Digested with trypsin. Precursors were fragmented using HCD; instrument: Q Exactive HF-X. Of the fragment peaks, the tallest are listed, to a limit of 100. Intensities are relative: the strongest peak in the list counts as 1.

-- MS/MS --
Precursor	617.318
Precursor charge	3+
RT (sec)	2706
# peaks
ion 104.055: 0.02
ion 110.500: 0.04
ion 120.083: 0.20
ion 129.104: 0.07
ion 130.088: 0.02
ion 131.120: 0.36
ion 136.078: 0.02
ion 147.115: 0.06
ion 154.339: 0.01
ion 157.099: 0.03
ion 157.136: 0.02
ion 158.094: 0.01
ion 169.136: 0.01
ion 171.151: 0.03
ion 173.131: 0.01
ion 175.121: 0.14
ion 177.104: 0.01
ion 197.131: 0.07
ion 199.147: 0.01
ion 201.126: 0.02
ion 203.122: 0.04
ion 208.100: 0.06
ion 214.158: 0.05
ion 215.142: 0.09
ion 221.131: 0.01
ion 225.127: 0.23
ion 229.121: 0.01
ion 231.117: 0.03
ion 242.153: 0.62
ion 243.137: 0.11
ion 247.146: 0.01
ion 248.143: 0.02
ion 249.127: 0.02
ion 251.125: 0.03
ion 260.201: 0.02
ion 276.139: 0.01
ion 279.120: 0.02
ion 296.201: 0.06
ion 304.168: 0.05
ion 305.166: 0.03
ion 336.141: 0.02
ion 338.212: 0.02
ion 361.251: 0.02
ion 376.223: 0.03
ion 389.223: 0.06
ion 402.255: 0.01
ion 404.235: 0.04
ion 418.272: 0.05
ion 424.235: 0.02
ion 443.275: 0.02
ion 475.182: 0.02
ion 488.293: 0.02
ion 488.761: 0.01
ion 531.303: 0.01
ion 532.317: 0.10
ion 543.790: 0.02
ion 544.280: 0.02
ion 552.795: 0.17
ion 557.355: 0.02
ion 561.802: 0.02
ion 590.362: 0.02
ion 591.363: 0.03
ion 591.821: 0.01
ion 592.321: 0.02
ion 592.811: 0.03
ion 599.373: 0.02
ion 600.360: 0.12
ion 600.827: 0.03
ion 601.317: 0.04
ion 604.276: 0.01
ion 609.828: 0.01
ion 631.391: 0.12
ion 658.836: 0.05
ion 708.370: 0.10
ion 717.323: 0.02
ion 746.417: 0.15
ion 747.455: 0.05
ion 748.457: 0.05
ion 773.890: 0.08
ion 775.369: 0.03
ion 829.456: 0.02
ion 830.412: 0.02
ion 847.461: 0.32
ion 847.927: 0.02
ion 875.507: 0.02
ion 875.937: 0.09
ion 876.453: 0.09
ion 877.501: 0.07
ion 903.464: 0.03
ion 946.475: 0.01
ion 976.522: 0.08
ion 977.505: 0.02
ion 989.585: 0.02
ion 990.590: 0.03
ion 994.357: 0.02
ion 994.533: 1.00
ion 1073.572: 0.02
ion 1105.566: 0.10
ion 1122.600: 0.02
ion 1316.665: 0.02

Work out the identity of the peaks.
120.083,Imm-F
175.121,y_1
708.370,y_12^2
875.937,y_15^2
773.890,y_13^2
129.104,a_2
658.836,y_11^2
304.168,b_3
601.317,y_10^2
903.464,y_7
592.811,y_10-NH3^2
775.369,y_6
157.099,b_2
1073.572,y_9
1316.665,y_11
104.055,Imm-M
592.321,y_10-H2O^2
158.094,y_1-NH3
402.255,y_3

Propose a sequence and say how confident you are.
VGFMVDQGIKDEEINR
Estimated confidence: 99%

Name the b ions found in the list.
b2 and b3.

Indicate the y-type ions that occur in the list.
y1, y3, y6, y7, y9, y10, y11, y12, y13 and y15.

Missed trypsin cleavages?
Count: 1. Location: after K10.

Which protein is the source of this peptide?
Putative transcriptional regulator (NifA/NtrC family), LevR (BTBSAS_40058, A0A1D2KTN0, Brochothrix thermosphacta), residues 426 to 441.